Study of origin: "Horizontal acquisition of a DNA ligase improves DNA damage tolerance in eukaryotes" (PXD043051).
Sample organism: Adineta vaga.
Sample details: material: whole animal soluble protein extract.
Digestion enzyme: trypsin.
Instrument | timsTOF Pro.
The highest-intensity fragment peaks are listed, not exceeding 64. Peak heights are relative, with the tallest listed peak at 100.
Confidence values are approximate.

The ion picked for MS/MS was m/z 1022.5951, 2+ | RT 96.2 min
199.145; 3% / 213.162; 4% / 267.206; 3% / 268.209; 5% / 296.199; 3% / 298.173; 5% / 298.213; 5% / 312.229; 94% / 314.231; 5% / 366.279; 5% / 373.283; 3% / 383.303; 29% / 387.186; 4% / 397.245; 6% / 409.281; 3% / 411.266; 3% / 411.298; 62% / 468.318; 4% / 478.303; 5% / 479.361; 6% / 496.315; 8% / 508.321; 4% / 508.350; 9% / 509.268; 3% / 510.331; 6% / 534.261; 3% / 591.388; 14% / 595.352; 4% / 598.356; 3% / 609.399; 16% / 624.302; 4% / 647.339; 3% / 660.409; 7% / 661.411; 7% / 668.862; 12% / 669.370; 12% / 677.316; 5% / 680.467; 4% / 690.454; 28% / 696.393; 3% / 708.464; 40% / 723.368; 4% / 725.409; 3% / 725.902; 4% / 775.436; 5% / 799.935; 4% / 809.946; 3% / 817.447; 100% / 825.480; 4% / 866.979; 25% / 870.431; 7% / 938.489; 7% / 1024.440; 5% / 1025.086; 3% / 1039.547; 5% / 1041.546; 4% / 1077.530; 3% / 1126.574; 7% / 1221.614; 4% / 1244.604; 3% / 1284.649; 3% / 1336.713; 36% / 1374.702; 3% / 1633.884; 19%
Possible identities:
- VVLVPSLPLSTYDTWIIK (confidence 99%)
Modified residues: none
Chemical formula: C99H158N20O26
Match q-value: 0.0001
Order not shown by the fragments: P8-L9, T14-W15, I16-K18
Explained peaks: y3 373.283, y5 660.409, y6 775.436, y7 938.489, y8 1039.547, y9 1126.574, y11 1336.713, y11(2+) 668.862, y12(2+) 725.409, y14 1633.884, y14(2+) 817.447, y15(2+) 866.979, b2 199.145, b3 312.229, b4 411.298, b5 508.350, b7 708.464, b7-H2O 690.454, a4 383.303, a7 680.467, internal VL 213.162, internal LVPS 397.245, internal VLVP 409.281, internal PLSTYD 677.316
Likely co-fragmented peptide: LDSALFDATELFVDYAQK [z=2] - b4 387.186, y4 509.268, y5 624.302, b6 647.339, y6 723.368, y7 870.431, y11 1284.649